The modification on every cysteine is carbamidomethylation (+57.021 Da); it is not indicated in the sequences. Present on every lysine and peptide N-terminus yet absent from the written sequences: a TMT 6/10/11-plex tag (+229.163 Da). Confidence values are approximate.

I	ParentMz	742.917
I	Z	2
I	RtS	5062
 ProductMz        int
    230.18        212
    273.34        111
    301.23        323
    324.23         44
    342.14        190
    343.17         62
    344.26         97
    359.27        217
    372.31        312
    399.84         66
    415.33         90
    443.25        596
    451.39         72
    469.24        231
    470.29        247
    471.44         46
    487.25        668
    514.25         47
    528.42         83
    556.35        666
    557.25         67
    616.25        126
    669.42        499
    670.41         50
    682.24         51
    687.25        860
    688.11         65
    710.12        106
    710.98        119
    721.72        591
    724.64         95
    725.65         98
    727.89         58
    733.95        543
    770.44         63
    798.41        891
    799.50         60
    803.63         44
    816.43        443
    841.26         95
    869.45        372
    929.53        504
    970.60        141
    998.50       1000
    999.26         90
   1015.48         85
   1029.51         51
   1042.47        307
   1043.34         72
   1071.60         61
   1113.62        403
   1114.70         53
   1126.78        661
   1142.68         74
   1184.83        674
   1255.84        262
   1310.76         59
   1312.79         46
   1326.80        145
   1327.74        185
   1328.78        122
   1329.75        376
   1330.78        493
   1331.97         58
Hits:
  ALAAEEVGTAPAR | 50%
  ATQIPEELQAR | 5%
More than one sequence is compatible with the scan.
Precursor neutral mass: 1483.819 Da
Fragment matches under the best match:
a1+: 273.34
b1+: 301.23
a4+: 528.42
b4+: 556.35
b4+ isotope: 557.25
parent-H2O++: 733.95
y9+: 929.53
b8+: 970.60
b10+: 1142.68
y12+: 1184.83
b12+: 1310.76

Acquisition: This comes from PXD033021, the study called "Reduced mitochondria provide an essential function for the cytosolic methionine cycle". The biological source of the sample is Paratrimastix pyriformis. The proteins underwent trypsin digestion. Instrument: Orbitrap Fusion, CID. Low-resolution MS/MS; allow 0.5 m/z on fragment masses.